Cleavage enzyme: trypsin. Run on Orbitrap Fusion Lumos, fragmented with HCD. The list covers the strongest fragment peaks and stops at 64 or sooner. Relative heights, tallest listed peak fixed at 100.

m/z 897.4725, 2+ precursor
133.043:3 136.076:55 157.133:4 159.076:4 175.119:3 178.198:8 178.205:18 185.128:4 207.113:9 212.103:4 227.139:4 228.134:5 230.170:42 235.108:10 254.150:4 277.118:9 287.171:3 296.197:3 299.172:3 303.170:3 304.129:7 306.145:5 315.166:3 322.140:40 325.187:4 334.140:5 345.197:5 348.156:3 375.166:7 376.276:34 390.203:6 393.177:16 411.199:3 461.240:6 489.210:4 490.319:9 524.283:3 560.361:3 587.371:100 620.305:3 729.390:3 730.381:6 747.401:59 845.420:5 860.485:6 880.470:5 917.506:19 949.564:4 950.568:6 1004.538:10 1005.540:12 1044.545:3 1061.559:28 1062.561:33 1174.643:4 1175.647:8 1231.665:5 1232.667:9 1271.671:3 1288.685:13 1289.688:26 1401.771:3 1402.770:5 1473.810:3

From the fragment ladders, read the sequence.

Precursor m/z = 897.4725, charge = 2+, neutral mass = 1792.930 Da.

y ions in order from the C-terminus, measured from water plus a proton (19.018):
y1 376.276: +357.258 = K(+229.16)
y2 490.319: +114.043 = N
y3 587.371: +97.052 = P
y4 747.401: +160.030 = C(+57.02)
y5 860.485: +113.084 = L/I
y6 917.506: +57.021 = G
y7 1004.538: +87.032 = S
y8 1061.559: +57.021 = G
y9 1174.643: +113.084 = L/I
y10 1231.665: +57.022 = G
y11 1288.685: +57.020 = G
y12 1401.771: +113.086 = L/I
From the last y ion up to MH+: 392.17 = an unresolved gap

Beginning at a proton (1.007), read the b ions from the N-terminus:
b2 159.076: +158.069 = perhaps A + S, or G + T (order unknown)
b3 322.140: +163.064 = Y
b4 393.177: +71.037 = A
b ion 620.305: +227.128 = perhaps A + R, or L/I + N, or Q + V (order unknown)

So far the sequence reads {158.069}YALGGLGSGLC(cam)PNK(tmt), with masses in place of the unread parts. Each L may be isoleucine.

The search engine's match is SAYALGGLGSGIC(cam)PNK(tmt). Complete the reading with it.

The gap of 158.069 is SA, calculated 158.069.
Its calculated mass is 1792.934 Da, and the precursor gives 1792.930.

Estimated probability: 99%
Assignments: [(133.04, "Imm-C(cam)"), (136.08, "Imm-Y"), (157.13, "int AL-CO"), (159.08, "b(2)+"), (185.13, "int AL"), (207.11, "int AY-CO"), (212.10, "int PN"), (228.13, "int LGG"), (230.17, "whole tag"), (235.11, "int AY"), (299.17, "int ALGG"), (304.13, "b(3)-H2O+"), (306.15, "int AYA"), (315.17, "int GLGS"), (322.14, "b(3)+"), (375.17, "b(4)-H2O+"), (376.28, "y(1)+"), (393.18, "b(4)+"), (490.32, "y(2)+"), (587.37, "y(3)+"), (620.31, "b(7)+"), (729.39, "y(4)-H2O+"), (730.38, "y(4)-NH3+"), (747.40, "y(4)+"), (860.49, "y(5)+"), (917.51, "y(6)+"), (1004.54, "y(7)+"), (1005.54, "y(7)+ M+1"), (1061.56, "y(8)+"), (1062.56, "y(8)+ M+1"), (1174.64, "y(9)+"), (1231.67, "y(10)+"), (1271.67, "y(11)-NH3+"), (1288.69, "y(11)+"), (1401.77, "y(12)+")]